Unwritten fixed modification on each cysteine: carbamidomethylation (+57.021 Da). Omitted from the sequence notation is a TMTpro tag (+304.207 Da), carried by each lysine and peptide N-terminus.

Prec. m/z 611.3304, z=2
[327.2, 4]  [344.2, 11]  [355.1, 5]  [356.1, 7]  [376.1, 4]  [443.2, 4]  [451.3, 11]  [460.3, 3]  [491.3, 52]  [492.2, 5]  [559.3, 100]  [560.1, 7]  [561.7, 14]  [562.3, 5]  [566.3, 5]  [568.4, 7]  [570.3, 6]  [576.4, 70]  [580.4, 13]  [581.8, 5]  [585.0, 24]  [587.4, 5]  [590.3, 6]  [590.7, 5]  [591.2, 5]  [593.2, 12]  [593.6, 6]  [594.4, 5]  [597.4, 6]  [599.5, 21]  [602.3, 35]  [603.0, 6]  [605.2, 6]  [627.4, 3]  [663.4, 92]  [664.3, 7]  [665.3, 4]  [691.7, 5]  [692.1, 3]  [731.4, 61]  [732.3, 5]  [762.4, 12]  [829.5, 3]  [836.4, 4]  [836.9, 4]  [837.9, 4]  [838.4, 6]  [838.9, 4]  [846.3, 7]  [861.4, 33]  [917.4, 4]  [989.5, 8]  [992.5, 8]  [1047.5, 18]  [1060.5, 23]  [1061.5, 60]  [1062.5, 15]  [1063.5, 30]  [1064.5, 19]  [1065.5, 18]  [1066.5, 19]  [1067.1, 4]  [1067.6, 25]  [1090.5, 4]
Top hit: ADGDVVWR
Conf.: 99%
Not ruled out: none
PTMs: only the fixed ones; Formula: C48[13C]7H85N13[15N]2O16; Calculated mass: 1220.6474 Da; Precursor error: -1.0 ppm; Matched intensity: 45%; Bond coverage: 6 of 7; From protein: Cupin 2 conserved barrel domain-containing protein (KY5_0704, A0A291Q295); Taxon: Streptomyces formicae; Measured neutral mass: 1220.646 Da
Peak annotations: 559.3: y4, 663.4: b4, 731.4: y6, 491.3: b2, 602.3: parent-H2O^2, 861.4: b6, 1047.5: b7, 762.4: b5, 344.2: y2-NH3, 846.3: y7, 664.3: b4+i, 492.2: b2+i, 732.3: y6+i, 443.2: y3-NH3, 460.3: y3, 829.5: y7-NH3

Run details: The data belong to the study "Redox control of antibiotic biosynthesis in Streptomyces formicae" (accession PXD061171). The origin of the sample is Streptomyces formicae. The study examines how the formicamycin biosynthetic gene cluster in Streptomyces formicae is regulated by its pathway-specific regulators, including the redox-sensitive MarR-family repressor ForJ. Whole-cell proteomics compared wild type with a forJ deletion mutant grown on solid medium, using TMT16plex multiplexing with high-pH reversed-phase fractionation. Conditions of this sample: material: whole-cell biomass; medium: SFM agar; time: 5 days growth. Proteolysis: trypsin. Fragmentation by CID; spectra measured on Orbitrap Eclipse. Fragment m/z values are accurate only to about 0.5.